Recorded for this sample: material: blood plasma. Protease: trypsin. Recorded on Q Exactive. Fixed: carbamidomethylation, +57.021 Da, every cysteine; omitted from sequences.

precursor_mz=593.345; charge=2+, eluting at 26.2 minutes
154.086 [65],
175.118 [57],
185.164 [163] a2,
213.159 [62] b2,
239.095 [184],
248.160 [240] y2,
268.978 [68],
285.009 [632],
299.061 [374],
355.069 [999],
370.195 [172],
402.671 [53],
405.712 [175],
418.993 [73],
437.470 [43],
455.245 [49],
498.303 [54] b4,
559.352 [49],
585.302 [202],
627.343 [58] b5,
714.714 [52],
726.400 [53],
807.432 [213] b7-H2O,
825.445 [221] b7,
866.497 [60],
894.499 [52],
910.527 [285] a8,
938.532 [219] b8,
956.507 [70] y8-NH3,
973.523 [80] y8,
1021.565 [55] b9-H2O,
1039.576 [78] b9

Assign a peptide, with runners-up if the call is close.
VIEREPTITK [very strong, 99%]